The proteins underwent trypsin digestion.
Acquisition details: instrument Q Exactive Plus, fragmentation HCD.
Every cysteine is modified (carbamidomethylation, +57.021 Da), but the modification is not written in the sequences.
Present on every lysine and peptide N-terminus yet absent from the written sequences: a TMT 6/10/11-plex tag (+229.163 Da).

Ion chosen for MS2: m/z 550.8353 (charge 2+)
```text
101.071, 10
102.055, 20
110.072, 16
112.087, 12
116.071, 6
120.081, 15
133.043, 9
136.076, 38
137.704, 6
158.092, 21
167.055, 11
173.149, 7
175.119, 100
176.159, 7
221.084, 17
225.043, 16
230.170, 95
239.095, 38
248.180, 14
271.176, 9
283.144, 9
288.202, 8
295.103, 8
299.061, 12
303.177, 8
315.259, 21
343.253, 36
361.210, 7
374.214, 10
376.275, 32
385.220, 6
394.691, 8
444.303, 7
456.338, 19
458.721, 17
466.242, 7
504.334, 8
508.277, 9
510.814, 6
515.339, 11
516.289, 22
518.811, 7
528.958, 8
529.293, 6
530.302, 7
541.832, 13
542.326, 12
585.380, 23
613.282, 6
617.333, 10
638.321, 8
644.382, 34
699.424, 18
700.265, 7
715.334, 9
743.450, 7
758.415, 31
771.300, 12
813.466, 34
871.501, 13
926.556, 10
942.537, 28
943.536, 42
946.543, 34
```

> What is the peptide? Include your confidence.
IIENNLR - 99%

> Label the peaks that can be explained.
y1+ = 175.119, whole tag = 230.170, b1+ = 343.253, b5+ = 813.466, y6+ = 758.415, b3+ = 585.380, y4+ = 516.289, y1-NH3+ = 158.092, a1+ = 315.259, imm(E) = 102.055, b2+ = 456.338, b4+ = 699.424, parent-H2O++ = 541.832, parent-NH3++ = 542.326, imm(R-NH3) = 112.087, b6+ = 926.556, y2-NH3+ = 271.176, y2+ = 288.202, y3-NH3+ = 385.220